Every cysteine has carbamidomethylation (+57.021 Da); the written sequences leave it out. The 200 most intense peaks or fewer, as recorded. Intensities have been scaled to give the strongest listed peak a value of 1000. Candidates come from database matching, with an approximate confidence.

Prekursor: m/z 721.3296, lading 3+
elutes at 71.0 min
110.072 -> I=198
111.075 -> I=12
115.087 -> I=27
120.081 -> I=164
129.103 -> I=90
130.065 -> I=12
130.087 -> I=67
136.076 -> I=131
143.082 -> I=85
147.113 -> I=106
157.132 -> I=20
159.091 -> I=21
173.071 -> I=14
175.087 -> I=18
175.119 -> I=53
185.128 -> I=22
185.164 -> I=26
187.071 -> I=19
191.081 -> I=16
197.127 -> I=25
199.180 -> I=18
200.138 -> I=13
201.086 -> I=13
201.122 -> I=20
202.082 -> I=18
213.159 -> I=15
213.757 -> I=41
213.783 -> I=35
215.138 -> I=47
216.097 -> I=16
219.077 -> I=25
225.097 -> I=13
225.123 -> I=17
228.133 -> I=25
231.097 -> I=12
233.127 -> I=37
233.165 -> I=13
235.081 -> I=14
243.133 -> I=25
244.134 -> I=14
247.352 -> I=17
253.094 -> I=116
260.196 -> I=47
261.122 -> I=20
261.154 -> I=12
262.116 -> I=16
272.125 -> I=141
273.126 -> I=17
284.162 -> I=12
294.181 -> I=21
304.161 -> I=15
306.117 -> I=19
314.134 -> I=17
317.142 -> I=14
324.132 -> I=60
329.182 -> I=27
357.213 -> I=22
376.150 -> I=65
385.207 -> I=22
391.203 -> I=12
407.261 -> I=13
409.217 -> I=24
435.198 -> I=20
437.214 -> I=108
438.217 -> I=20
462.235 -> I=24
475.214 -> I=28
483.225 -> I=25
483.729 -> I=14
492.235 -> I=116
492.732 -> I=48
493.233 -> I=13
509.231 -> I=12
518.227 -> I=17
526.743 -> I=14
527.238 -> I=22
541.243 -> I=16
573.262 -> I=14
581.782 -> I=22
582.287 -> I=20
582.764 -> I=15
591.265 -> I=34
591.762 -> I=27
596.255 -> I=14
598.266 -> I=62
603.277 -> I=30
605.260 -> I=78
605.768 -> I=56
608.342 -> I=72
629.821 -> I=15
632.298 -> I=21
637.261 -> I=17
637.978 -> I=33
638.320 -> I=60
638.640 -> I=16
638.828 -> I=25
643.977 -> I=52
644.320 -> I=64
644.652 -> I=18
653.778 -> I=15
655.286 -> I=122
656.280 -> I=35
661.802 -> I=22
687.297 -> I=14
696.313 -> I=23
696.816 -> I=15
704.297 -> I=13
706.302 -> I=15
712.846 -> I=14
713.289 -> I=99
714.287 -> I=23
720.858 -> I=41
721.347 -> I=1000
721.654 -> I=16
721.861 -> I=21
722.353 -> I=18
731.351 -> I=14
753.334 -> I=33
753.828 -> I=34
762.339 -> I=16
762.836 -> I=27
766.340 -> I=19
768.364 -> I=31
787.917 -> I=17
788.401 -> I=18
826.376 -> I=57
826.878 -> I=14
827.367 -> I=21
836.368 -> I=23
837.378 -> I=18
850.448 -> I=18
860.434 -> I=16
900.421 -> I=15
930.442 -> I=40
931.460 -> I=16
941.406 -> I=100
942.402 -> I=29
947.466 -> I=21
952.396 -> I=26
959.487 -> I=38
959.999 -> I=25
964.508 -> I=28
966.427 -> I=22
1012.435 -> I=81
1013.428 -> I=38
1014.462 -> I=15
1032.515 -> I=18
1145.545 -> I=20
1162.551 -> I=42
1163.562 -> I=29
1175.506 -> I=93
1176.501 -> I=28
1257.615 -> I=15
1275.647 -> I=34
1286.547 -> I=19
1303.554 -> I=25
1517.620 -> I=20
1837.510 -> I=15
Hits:
1. AAEIPYDVQYADIDYMER	very high, 99%
Modified residues: none | Mass error: -0.2 ppm | Explained intensity: 20% | Backbone bonds with an ion: 13 of 17 | From protein: Sucrase-isomaltase, intestinal (si, A0AC58HWA7)
Assigned peaks: 115.087 [a2], 136.076 [Imm-Y], 143.082 [b2], 175.119 [y1], 272.125 [b3], 273.126 [b3 13C], 304.161 [y2], 357.213 [a4], 376.150 [internal PYD], 385.207 [b4], 435.198 [y3], 462.235 [internal VQYA], 598.266 [y4], 603.277 [internal PYDVQ], 713.289 [y5], 714.287 [y5 13C], 766.340 [internal PYDVQY], 826.376 [y6], 941.406 [y7], 942.402 [y7 13C], 1012.435 [y8], 1175.506 [y9], 1176.501 [y9 13C], 1286.547 [y10-NH3], 1303.554 [y10]

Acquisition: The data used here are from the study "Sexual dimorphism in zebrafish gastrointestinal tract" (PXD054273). This one is from Danio rerio. Label-free proteomics of the zebrafish gastrointestinal tract to identify proteins underlying sexual dimorphism in digestion, absorption and drug metabolism. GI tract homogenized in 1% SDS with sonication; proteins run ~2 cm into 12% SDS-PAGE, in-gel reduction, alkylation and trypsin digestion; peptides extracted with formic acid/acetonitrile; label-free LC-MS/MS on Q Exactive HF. Experimental condition: material: gastrointestinal tract. Peptides were produced with trypsin as the protease. Spectra from Q Exactive HF, fragmentation method HCD.